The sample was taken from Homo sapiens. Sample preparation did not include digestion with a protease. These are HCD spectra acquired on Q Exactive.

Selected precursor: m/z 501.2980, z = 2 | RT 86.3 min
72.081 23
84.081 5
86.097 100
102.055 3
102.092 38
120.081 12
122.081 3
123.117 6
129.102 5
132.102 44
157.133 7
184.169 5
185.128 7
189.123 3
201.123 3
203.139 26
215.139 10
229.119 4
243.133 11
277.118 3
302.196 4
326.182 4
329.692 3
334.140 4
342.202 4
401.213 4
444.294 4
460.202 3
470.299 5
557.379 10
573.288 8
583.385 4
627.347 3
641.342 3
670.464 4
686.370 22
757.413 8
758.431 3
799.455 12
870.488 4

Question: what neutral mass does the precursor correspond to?
Subtract 1.00728 from the m/z and multiply the result by 2: 1000.581 Da.

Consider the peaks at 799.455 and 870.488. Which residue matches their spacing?
Observed difference: 71.033. Matching residue: alanine (A). Residue mass: 71.037.

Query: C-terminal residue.
Leucine or isoleucine, i.e. L/I.

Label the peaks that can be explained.
132.102 y1, 203.139 y2, 460.202 b4, 573.288 b5, 686.370 b6, 799.455 b7, 870.488 b8, 185.128 y2-H2O, 201.123 internal-DL-CO, 229.119 internal-DL, 342.202 internal-DLI, 470.299 internal-KDLI, 84.081 imm(K-NH3), 86.097 imm(L/I), 102.055 imm(E)

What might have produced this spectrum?
SEKDLILAL
Est. probability: 0.95
Runners-up: none

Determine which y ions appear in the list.
y1 and y2.

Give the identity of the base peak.
The annotation at m/z 86.097 is imm(L/I), which stands for the immonium ion of leucine or isoleucine.